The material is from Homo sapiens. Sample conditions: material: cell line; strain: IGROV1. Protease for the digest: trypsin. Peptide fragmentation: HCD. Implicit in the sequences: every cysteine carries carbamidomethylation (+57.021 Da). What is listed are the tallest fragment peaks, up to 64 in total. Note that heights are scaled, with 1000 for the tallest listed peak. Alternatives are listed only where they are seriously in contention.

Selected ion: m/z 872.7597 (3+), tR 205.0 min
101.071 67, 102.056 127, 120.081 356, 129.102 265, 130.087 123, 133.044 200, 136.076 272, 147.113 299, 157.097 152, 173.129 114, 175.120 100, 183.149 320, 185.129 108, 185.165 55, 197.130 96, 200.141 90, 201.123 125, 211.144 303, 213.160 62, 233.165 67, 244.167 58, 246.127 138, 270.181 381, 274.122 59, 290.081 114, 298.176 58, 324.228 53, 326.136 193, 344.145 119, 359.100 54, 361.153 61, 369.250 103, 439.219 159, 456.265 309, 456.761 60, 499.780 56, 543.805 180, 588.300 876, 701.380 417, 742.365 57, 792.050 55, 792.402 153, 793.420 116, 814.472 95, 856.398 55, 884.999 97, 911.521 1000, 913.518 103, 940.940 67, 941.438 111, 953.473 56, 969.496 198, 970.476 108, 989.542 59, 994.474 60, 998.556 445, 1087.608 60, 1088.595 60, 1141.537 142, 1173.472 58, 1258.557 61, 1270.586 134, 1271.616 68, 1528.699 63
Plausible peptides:
#1 GVLVDEENICESCLSPILPSDAAK (0.99)
Modified residues: only the fixed ones
Molecular formula: C110H182N28O41S2
Monoisotopic mass: 2615.2459 Da
Error: +4.4 ppm
Bonds covered: 14 of 23
Species: Homo sapiens
Precursor neutral mass: 2615.257 Da
Annotation: {"911.52": "y9", "588.30": "y6", "998.56": "y10", "701.38": "y7", "270.18": "b3", "183.15": "internal PI-CO", "456.27": "y9++", "211.14": "internal PI", "147.11": "y1", "129.10": "a2", "133.04": "imm(C(cam))", "969.50": "b9", "326.14": "internal VDE-H2O", "157.10": "b2", "246.13": "y5++", "102.06": "imm(E)", "201.12": "y2-NH3", "130.09": "y1-NH3", "344.15": "internal VDE", "290.08": "internal CE", "369.25": "b4", "814.47": "y8", "200.14": "y2-H2O", "1271.62": "y23-NH3++", "213.16": "internal VL", "361.15": "internal SCL", "1258.56": "b11", "274.12": "internal IC", "298.18": "internal LSP", "742.37": "b7", "499.78": "y10++", "856.40": "b8", "185.17": "internal VL-CO", "324.23": "internal PIL"}